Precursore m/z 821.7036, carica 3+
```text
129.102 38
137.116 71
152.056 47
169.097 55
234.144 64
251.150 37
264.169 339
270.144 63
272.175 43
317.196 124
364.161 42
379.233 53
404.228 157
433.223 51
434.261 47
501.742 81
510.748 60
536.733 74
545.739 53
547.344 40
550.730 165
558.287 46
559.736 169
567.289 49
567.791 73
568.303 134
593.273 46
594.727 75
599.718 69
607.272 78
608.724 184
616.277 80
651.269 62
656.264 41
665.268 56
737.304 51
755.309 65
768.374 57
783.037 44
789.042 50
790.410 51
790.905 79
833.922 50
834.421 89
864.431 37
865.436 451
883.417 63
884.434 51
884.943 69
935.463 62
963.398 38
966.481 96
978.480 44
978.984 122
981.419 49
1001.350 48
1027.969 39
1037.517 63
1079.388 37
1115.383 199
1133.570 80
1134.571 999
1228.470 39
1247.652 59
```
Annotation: int PA at 169.097, int HL at 251.150, b2+ at 264.169, int PAT at 270.144, b3-H2O+ at 317.196, int PEH at 364.161, b4-H3PO4+ at 404.228, y8++ at 433.223, y10-NH3++ at 510.748, b10-H3PO4++ at 559.736, y11++ at 567.791, y5+ at 568.303, b10-H2O++ at 599.718, b10++ at 608.724, b11-H3PO4++ at 616.277, b11-H2O++ at 656.264, b11++ at 665.268, b7-H3PO4+ at 755.309, y7+ at 768.374, parent-H3PO4+++ at 789.042, y8+ at 865.436, y9+ at 966.481, y10+ at 1037.517, b9+ at 1079.388, y11+ at 1134.571, y12+ at 1247.652
Suggested sequence: R[Label:13C(6)15N(4)]PAS[Phospho]PSS[Phospho]PEHLPATPAESPAQR[Label:13C(6)15N(4)] 0.55; R[Label:13C(6)15N(4)]PASPS[Phospho]S[Phospho]PEHLPATPAESPAQR[Label:13C(6)15N(4)] 0.25; R[Label:13C(6)15N(4)]PAS[Phospho]PS[Phospho]SPEHLPATPAESPAQR[Label:13C(6)15N(4)] 0.15
Localization is not certain.
From protein: Sin3 histone deacetylase corepressor complex component SDS3 (SUDS3, Q9H7L9)
Location: 231-252
Organism: Homo sapiens

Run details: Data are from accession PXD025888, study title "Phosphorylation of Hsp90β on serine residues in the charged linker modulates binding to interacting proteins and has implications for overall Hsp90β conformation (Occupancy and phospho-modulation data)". The sample is from Homo sapiens. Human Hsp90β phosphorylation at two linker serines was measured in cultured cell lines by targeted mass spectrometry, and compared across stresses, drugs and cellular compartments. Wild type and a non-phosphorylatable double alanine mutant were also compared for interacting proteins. The instrument used was Orbitrap Fusion.